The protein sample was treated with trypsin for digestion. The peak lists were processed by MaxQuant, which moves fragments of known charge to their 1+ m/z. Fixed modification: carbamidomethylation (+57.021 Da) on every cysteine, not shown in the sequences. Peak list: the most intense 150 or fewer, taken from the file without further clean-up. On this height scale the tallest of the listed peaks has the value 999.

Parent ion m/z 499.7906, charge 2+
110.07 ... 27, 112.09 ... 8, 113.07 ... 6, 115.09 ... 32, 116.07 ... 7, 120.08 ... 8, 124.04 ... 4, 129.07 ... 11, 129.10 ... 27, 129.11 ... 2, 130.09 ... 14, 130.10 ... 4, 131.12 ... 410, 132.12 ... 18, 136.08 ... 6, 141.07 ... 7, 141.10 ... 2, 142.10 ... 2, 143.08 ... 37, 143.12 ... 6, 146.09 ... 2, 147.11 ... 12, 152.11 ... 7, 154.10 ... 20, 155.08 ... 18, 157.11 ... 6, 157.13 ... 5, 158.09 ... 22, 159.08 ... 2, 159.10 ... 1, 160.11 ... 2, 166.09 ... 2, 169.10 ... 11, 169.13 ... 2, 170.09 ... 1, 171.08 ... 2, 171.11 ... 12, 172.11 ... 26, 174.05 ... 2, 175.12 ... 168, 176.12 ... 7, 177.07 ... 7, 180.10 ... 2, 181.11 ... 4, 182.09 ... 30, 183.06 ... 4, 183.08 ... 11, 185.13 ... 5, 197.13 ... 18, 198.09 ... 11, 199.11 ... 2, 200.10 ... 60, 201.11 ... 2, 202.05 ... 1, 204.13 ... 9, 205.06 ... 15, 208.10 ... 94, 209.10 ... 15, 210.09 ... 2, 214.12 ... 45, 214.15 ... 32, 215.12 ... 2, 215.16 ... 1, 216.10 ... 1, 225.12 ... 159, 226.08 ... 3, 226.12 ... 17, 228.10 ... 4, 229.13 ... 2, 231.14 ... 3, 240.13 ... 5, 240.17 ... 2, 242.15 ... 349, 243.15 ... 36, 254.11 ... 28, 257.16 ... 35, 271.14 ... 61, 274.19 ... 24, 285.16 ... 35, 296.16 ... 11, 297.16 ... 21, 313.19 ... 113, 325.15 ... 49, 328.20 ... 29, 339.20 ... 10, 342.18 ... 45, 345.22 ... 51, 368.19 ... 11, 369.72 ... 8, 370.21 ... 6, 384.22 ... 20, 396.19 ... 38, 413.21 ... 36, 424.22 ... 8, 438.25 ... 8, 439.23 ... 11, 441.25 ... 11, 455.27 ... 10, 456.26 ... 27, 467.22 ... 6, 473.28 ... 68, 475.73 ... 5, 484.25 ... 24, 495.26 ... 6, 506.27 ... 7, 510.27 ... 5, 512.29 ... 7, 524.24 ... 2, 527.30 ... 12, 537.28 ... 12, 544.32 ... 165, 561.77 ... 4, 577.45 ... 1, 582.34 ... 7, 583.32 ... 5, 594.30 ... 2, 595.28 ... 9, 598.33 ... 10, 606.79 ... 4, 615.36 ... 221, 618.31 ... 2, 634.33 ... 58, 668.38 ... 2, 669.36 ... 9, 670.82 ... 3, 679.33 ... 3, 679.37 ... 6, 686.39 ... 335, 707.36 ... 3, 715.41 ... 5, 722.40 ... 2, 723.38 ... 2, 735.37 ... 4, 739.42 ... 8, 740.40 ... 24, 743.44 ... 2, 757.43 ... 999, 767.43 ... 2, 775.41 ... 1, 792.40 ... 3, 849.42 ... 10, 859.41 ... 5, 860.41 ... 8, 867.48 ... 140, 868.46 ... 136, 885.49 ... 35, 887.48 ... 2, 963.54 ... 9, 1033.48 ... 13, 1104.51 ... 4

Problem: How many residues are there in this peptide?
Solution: The peptide has 10 residues.

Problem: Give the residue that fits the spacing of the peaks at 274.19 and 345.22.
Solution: The observed gap, 71.03, agrees with the residue mass of alanine (A), 71.04.

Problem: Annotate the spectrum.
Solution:
- Imm-R-NH3, 112.09
- int. AA-CO, 115.09
- Imm-R, 129.11
- int. AA, 143.08
- int. AV-CO, 143.12
- y1-H2O, 157.11
- y1-NH3, 158.09
- y1-NH3 iso1, 159.10
- int. AV, 171.11
- int. QA-CO, 172.11
- y1, 175.12
- y1 iso1, 176.12
- int. QA, 200.10
- int. QA iso1, 201.11
- int. AAA, 214.12
- a2, 214.15
- int. AAA iso1, 215.12
- a2 iso1, 215.16
- b2-NH3, 225.12
- b2-NH3 iso1, 226.12
- b2, 242.15
- b2 iso1, 243.15
- y2-NH3, 257.16
- int. QAA, 271.14
- y2, 274.19
- int. AAAA, 285.16
- b3-NH3, 296.16
- b3, 313.19
- y3-NH3, 328.20
- int. QAAA, 342.18
- y3, 345.22
- int. AQAV, 370.21
- b4, 384.22
- y4-NH3, 456.26
- y4, 473.28
- y5-NH3, 527.30
- y5, 544.32
- y6-NH3, 598.33
- y6, 615.36
- y7-NH3, 669.36
- y7, 686.39
- y8-NH3, 740.40
- y8, 757.43
- y9-NH3, 868.46
- y9, 885.49

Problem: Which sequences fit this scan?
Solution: LQAAAAQAVR (prob. 99%)

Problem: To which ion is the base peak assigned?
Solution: m/z 757.43 is labelled y8, which refers to the last 8 residues (AAAAQAVR), charge 1+.

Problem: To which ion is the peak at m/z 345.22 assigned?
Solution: The ion y3 gives the peak at m/z 345.22; it corresponds to the last 3 residues (AVR), charge 1+.

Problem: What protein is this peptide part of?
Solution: E3 SUMO-protein ligase RanBP2 (LOC118263103, A0A9R0EG43, Spodoptera frugiperda), residues 2732 to 2741; number of other genes with the same peptide: 1.

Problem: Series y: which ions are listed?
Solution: y1, y2, y3, y4, y5, y6, y7, y8 and y9.